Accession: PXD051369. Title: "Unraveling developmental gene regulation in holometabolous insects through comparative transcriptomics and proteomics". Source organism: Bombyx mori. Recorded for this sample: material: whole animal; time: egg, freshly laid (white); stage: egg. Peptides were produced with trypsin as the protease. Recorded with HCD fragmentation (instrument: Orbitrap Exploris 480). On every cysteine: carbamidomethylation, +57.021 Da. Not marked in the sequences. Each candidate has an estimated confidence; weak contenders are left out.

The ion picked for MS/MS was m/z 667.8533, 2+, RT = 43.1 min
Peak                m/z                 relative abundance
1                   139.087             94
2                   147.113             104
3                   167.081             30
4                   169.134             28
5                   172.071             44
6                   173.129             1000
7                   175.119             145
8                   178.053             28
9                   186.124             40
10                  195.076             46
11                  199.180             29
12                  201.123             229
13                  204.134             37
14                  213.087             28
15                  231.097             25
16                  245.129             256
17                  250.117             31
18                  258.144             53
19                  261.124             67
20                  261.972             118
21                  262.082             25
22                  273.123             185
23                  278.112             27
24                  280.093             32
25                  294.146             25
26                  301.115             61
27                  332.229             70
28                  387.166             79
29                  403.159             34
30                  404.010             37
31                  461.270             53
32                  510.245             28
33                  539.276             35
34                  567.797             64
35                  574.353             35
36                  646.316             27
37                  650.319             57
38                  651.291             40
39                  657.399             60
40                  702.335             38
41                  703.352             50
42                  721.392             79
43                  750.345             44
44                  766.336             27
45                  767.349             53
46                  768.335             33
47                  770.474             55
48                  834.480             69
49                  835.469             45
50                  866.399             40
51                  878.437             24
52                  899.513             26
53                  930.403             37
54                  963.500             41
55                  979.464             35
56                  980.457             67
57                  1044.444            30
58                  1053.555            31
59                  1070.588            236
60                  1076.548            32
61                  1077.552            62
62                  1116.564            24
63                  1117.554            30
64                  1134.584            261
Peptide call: TVGNEIM[Oxidation]IEGKK
Conf.: 0.98
Next best: nothing close
Elemental formula: C56H99N15O20S; Mass error: +0.7 ppm; Explained intensity: 55%; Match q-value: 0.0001
Peak annotations:
* 147.11 = y1
* 172.07 = internal-GN
* 173.13 = a2
* 186.12 = internal-GK
* 201.12 = b2
* 258.14 = b3
* 301.12 = internal-GNE
* 332.23 = y3
* 461.27 = y4
* 539.28 = y9 2+
* 567.80 = y10 2+
* 574.35 = y5
* 721.39 = y6
* 770.47 = y7-CH4SO
* 834.48 = y7
* 899.51 = y8-CH4SO
* 963.50 = y8
* 1070.59 = y10-CH4SO
* 1077.55 = y9
* 1116.56 = y10-H2O
* 1117.55 = y10-NH3
* 1134.58 = y10